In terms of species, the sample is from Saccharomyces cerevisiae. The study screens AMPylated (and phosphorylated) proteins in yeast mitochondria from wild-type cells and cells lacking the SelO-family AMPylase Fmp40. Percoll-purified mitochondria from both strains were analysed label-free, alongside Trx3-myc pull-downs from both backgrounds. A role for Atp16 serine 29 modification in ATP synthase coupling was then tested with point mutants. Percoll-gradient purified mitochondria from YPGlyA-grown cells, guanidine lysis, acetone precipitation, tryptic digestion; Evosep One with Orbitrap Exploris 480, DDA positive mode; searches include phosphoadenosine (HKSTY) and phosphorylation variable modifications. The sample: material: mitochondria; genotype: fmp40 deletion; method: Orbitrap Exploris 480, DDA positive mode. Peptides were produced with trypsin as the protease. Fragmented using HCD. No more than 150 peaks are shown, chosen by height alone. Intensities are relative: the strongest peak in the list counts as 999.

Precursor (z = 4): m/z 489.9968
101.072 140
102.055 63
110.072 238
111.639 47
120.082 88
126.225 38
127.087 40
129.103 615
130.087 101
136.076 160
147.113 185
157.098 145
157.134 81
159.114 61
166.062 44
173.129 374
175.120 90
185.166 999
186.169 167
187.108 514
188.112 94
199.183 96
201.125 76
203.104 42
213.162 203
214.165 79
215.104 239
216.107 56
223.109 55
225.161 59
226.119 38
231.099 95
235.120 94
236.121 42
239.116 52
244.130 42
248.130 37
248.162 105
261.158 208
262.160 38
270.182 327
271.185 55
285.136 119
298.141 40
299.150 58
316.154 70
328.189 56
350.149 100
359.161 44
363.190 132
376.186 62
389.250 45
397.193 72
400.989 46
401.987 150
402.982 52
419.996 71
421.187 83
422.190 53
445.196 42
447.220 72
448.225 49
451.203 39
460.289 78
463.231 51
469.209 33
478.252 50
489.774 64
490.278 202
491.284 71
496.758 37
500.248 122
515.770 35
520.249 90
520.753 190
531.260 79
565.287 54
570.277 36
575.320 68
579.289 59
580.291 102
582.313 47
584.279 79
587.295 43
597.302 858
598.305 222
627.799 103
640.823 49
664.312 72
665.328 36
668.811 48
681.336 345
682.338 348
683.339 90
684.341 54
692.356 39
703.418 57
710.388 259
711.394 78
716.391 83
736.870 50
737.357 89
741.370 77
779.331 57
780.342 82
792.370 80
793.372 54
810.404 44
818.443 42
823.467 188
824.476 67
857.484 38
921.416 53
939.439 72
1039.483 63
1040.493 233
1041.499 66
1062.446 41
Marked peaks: Imm-Q at 101.072 | Imm-H at 110.072 | Imm-F at 120.082 | a2 at 173.129 | y1 at 175.120 | b2 at 201.125 | y3 at 389.250 | y4 at 460.289 | y8^2 at 478.252 | y10^2 at 565.287 | b10^2 at 570.277 | y5 at 575.320 | b6-H2O at 682.338 | b6-H2O+i at 683.339 | b6-H2O+2i at 684.341 | y6 at 703.418 | y13^2 at 736.870 | b7-H2O at 810.404 | y7 at 818.443
ID: SLFHTNQSSHDKDALTR
Est. probability: 90%
Close rivals: -
Chemical formula: C82H129N27O29
Monoisotopic mass: 1955.9450 Da
Intensity explained: 15%
Bonds covered: 10 of 16
From protein: GTPase-activating protein GYP8 (GYP8, P43570)
Measured neutral mass: 1955.958 Da
Order not fixed by the main ion series: S1-L2, F3-H4, T5-Q7, L15-T16